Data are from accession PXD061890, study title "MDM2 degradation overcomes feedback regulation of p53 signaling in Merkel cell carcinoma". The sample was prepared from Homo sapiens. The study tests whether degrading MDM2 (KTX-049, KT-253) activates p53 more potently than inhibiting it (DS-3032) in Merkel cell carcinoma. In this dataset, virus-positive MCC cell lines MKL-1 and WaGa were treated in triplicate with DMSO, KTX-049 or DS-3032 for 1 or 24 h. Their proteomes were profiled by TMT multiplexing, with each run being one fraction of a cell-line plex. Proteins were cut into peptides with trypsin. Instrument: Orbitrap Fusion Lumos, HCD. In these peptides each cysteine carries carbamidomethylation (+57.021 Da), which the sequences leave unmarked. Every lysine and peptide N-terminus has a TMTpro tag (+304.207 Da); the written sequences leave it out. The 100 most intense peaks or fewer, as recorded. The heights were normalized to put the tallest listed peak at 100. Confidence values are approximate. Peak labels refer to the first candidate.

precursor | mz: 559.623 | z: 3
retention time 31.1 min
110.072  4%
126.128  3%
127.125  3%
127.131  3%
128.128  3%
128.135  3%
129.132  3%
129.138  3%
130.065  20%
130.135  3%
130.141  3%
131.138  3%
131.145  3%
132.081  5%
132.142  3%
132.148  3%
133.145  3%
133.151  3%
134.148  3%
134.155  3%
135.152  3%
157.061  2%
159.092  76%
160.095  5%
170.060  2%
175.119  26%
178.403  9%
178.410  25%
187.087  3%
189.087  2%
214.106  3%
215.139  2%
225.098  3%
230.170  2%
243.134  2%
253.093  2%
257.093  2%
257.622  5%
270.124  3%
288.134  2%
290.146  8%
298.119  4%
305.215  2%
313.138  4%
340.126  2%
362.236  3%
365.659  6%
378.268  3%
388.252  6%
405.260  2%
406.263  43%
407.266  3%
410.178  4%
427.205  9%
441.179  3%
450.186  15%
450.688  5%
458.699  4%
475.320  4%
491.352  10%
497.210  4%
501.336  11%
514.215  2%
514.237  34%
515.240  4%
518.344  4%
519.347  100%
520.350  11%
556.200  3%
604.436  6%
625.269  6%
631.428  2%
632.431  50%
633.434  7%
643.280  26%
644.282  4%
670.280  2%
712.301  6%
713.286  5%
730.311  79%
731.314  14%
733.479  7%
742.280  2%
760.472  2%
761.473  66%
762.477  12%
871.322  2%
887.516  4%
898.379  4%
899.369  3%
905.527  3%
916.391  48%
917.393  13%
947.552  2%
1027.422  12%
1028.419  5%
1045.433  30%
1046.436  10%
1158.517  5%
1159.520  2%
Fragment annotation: 519.347 -> b2, 730.311 -> y6, 159.092 -> Imm-W, 761.473 -> b4, 632.431 -> b3, 916.391 -> y7, 406.263 -> b1, 514.237 -> y4, 1045.433 -> y8, 643.280 -> y5, 175.119 -> y1, 450.186 -> y7-NH3 2+, 731.314 -> y6 isotope, 917.393 -> y7 isotope, 1027.422 -> y8-H2O, 762.477 -> b4 isotope, 501.336 -> b2-H2O, 520.350 -> b2 isotope, 491.352 -> a2, 1046.436 -> y8 isotope, 427.205 -> y3, 290.146 -> y2, 733.479 -> a4, 633.434 -> b3 isotope, 604.436 -> a3, 365.659 -> y6 2+, 625.269 -> y5-H2O, 712.301 -> y6-H2O, 713.286 -> y6-NH3, 1028.419 -> y8-H2O isotope, 1158.517 -> y9, 160.095 -> Imm-W isotope, 257.622 -> y4 2+, 450.688 -> y7-NH3 2+ isotope, 515.240 -> y4 isotope, 458.699 -> y7 2+, 110.072 -> Imm-H, 313.138 -> y5-H2O 2+, 497.210 -> y4-NH3, 898.379 -> y7-H2O, 644.282 -> y5 isotope, 410.178 -> y3-NH3, 132.148 -> tag reporter, 899.369 -> y7-NH3, 128.128 -> tag reporter, 225.098 -> int SH, 130.141 -> tag reporter, 129.138 -> tag reporter, 127.131 -> tag reporter, 130.135 -> tag reporter, 129.132 -> tag reporter, 131.145 -> tag reporter, 133.145 -> tag reporter, 407.266 -> b1 isotope, 214.106 -> y3 2+, 128.135 -> tag reporter, 133.151 -> tag reporter, 134.148 -> tag reporter, 127.125 -> tag reporter, 126.128 -> tag reporter, 131.138 -> tag reporter, 134.155 -> tag reporter, 378.268 -> a1, 132.142 -> tag reporter, 135.152 -> tag reporter, 243.134 -> int IE, 947.552 -> b5, 514.215 -> y8-H2O 2+, 340.126 -> int SHD, 305.215 -> tag ion, 253.093 -> int HD, 1159.520 -> y9 isotope, 215.139 -> int IE-CO
Best match: TIIEWSESHDR
How sure: near certain
Lower-ranked matches: none in contention
Modified residues: only the fixed ones
Molecular formula: C67[13C]7H114N18[15N]2O24
Share of listed intensity explained: 88%
Backbone bonds with an ion: 10 of 10
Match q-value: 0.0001
Protein match: snRNA-activating protein complex subunit 3 (SNAPC3, Q92966)
Species: Homo sapiens
Measured neutral mass: 1675.847 Da